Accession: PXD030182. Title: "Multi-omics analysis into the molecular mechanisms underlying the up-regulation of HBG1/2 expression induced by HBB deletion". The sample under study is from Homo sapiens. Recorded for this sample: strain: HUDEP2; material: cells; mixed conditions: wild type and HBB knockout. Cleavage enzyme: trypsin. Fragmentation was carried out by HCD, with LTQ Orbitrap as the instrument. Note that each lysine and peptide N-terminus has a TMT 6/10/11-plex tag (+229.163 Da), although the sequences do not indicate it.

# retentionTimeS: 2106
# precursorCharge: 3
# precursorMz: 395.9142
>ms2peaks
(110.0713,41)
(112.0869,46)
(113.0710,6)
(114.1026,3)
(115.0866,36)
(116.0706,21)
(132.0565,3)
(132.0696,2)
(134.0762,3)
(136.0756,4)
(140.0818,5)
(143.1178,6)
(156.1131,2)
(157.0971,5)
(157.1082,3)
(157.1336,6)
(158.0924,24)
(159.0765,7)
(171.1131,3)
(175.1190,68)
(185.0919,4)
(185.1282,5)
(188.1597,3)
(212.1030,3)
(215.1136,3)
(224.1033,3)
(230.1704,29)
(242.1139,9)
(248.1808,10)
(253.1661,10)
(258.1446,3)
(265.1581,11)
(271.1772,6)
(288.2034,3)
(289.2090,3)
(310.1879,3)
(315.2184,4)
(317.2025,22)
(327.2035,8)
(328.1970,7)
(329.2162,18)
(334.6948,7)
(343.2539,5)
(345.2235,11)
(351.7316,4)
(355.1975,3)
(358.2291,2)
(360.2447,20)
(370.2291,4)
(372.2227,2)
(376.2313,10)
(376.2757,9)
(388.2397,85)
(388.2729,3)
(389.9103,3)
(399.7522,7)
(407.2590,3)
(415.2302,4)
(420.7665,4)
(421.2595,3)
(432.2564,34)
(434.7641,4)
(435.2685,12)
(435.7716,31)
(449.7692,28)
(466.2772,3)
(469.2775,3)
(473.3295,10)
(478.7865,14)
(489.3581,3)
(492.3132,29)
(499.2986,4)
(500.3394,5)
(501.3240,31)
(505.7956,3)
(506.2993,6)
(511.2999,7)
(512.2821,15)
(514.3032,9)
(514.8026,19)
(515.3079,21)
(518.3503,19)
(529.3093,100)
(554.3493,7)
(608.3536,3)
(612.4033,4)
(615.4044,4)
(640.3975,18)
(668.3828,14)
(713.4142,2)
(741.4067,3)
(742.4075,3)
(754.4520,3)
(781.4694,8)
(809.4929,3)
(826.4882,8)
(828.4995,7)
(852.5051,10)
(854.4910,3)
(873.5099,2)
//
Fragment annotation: 175.1190 y1 +R; 288.2034 y2 +L; 345.2235 y3 +G; 432.2564 y4 +S; 529.3093 y5 +P; 265.1581 y5(2+); 399.7522 y7(2+) +LR; 435.2685 y8(2+) +A; 317.2025 b1 +S; 388.2397 b2 +A; 501.3240 b3 +L; 329.2162 b4(2+) +R; 421.2595 b6(2+) +PS; 449.7692 b7(2+) +G; 157.1082 y1-18; 158.0924 y1-17; 271.1772 y2-17; 328.1970 y3-17; 415.2302 y4-17; 511.2999 y5-18; 512.2821 y5-17; 668.3828 y6-17; 334.6948 y6-17(2+); 781.4694 y7-17; 852.5051 y8-17; 370.2291 b2-18; 640.3975 b4-17; 289.2090 a1; 360.2447 a2; 473.3295 a3; 389.9103 p-18(3+); 143.1178 internal GL-28; 157.0971 internal PS-28; 157.1336 internal AL-28; 171.1131 internal GL; 185.0919 internal PS; 185.1282 internal AL; 224.1033 internal PSG-18; 242.1139 internal PSG; 258.1446 internal SGL; 355.1975 internal PSGL; 112.0869 R-17 immonium; 230.1704 intact tag
Best match: SALRPSGLR [0.99]
Formula: C48[13C]4H93N16[15N]O14
Calculated mass: 1184.7192 Da
Matched intensity: 62%
Source protein: Serine hydroxymethyltransferase, cytosolic (SHMT1, P34896)
Order not shown by the fragments: none